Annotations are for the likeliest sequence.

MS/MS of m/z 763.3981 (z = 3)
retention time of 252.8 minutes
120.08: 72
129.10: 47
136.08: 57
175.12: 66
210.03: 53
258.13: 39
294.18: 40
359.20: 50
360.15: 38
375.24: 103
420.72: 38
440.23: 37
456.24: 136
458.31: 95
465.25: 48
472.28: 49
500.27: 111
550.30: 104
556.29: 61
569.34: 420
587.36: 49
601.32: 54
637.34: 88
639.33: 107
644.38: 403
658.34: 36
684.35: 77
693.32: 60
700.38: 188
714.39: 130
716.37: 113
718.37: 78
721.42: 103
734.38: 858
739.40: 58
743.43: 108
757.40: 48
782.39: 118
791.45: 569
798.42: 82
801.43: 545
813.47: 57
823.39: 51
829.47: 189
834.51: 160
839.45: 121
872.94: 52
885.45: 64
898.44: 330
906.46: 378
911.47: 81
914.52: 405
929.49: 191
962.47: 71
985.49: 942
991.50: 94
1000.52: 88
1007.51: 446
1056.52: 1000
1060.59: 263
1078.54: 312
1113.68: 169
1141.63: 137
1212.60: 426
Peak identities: 175.12 is y1; 359.20 is y3; 569.34 is y5; 700.38 is y6; 801.43 is y7; 914.52 is y8; 1141.63 is y10; 929.49 is y18-H2O++; 757.40 is precursor-H2O+++; 120.08 is immonium F
Ranking: {"GQNLSASDFAGVNILTMPIPSR": "90%"}
Error: +4.1 ppm
Bond coverage: 7 of 21
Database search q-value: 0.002
Organism: Toxoplasma gondii
Observed mass: 2287.172 Da
Order not shown by the fragments: G1-V12, N13-I14, P18-I19, P20-S21

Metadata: The study's record names Homo sapiens and Toxoplasma gondii RH. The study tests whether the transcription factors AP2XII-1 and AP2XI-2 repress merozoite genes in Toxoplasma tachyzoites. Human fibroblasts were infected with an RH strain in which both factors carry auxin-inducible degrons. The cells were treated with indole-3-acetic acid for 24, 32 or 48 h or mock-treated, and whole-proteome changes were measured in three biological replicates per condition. The sample: strain: RH AP2XII-1 mAID / AP2XI-2 mAID; material: infected human foreskin fibroblast cells; genotype: AP2XII-1 and AP2XI-2 conditional double knockdown (auxin-inducible degron); treatment: indole-3-acetic acid (AP2 depletion); time: 48 h; medium: DMEM with 10% fetal bovine serum. The digesting enzyme was trypsin. Spectrometer: Q Exactive HF.